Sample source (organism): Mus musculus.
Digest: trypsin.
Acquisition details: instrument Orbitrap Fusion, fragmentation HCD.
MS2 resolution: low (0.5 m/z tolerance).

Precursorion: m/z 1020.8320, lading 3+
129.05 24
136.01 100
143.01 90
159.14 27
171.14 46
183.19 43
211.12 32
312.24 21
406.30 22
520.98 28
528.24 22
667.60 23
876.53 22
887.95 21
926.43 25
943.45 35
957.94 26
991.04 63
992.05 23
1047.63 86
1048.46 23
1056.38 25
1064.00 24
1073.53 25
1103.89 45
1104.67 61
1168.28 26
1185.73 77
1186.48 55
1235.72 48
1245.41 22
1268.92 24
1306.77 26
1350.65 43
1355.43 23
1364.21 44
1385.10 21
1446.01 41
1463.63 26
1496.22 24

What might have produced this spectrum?
AVYDNQYLLETSSLLDYEGTKEFSFK (confidence 0.99)

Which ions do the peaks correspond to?
mz,ion
129.05,y1-H2O
136.01,Imm-Y
143.01,a2
171.14,b2
528.24,y4
926.43,y16^2+ or y8-NH3
943.45,y8
991.04,y17^2+
1047.63,y18^2+
1103.89,y19^2+
1185.73,y20^2+
1235.72,y10
1306.77,y22^2+
1350.65,y11
1355.43,y23-H2O^2+
1364.21,y23^2+
1446.01,y24^2+
1463.63,y12

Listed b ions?
b2.

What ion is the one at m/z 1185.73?
m/z 1185.73 is assigned as y20^2+, that is, the last 20 residues (YLLETSSLLDYEGTKEFSFK), charge 2+.

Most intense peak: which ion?
m/z 136.01 corresponds to Imm-Y, i.e. the immonium ion of tyrosine.

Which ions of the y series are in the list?
y4, y8, y10, y11, y12, y17, y18, y19, y20, y22, y23 and y24.